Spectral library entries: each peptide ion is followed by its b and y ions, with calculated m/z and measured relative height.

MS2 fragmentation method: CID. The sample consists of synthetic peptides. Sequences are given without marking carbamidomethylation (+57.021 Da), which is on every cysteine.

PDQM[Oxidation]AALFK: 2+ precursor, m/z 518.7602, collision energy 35
147.1128 5 y(1)
213.0870 44 b(2)
239.6548 1 y(4)++
275.1734 1 y(5)++
294.1812 65 y(2)
341.1456 30 b(3)
348.6911 2 y(6)++
407.2653 42 y(3)
412.7204 23 y(7)++
470.2339 19 y(8)++
478.3024 58 y(4)
488.1810 28 b(4)
549.3395 45 y(5)
559.2181 19 b(5)
630.2552 38 b(6)
696.3749 45 y(6)
743.3392 66 b(7)
824.4335 100 y(7)
890.4077 42 b(8)
939.4604 74 y(8)

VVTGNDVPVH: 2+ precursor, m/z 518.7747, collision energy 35
156.0768 16 y(1)
199.1441 24 b(2)
255.1452 3 y(2)
300.1918 8 b(3)
340.6718 1 y(6)++
352.1979 44 y(3)
357.2133 1 b(4)
419.7063 75 y(8)++
451.2664 15 y(4)
469.2405 7 y(9)++
471.2562 3 b(5)
566.2933 7 y(5)
586.2831 7 b(6)
680.3362 9 y(6)
685.3515 17 b(7)
737.3577 17 y(7)
838.4053 100 y(8)
881.4727 8 b(9)

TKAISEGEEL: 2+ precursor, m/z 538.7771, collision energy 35
230.1499 11 b(2)
261.1445 7 y(2)
301.1870 3 b(3)
315.6765 8 b(6)++
390.1871 1 y(3)
408.7085 4 b(8)++
414.2711 97 b(4)
447.2086 12 y(4)
473.2298 40 b(9)++
501.3031 13 b(5)
576.2512 10 y(5)
630.3457 22 b(6)
663.2832 100 y(6)
687.3672 3 b(7)
776.3672 4 y(7)
816.4098 27 b(8)
847.4044 20 y(8)
945.4524 34 b(9)